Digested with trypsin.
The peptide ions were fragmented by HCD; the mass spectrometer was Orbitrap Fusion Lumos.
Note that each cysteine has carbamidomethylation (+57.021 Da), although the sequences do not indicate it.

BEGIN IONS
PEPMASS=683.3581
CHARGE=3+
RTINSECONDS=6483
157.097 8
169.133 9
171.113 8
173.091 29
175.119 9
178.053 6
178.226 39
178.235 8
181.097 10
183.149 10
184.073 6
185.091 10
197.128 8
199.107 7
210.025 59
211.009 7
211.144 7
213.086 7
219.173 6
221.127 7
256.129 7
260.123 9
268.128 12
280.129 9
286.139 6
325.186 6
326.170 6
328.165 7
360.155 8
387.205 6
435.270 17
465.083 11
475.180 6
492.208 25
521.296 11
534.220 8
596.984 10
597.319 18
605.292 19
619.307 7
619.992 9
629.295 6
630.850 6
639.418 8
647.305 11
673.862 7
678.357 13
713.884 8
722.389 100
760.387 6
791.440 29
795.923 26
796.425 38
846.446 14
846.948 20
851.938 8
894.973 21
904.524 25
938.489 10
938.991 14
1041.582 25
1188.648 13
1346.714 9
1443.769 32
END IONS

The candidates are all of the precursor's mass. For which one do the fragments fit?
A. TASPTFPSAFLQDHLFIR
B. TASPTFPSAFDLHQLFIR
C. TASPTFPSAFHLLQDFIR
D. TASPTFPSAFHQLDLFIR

Option C, TASPTFPSAFHLLQDFIR. The matched b and y ions number 16 for A, 16 for B, 19 for C and 17 for D.

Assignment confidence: 99%
Peak identities: 157.10 -> internal-SP-CO, 171.11 -> internal-PT-CO, 173.09 -> b2+, 175.12 -> y1+, 181.10 -> internal-PT-H2O, 185.09 -> internal-SP, 199.11 -> internal-PT, 256.13 -> internal-ASP, 260.12 -> b3+, 268.13 -> internal-SPT-H2O, 286.14 -> internal-SPT, 435.27 -> y3+, 521.30 -> y8++, 596.98 -> y15+++, 597.32 -> y15+++ isotope, 605.29 -> b6+, 673.86 -> y11++, 678.36 -> y5+, 722.39 -> y12++, 791.44 -> y6+, 795.92 -> y13++, 796.43 -> y13++ isotope, 846.45 -> y14++, 846.95 -> y14++ isotope, 894.97 -> y15++, 904.52 -> y7+, 938.49 -> y16++, 938.99 -> y16++ isotope, 1041.58 -> y8+, 1188.65 -> y9+, 1346.71 -> y11+, 1443.77 -> y12+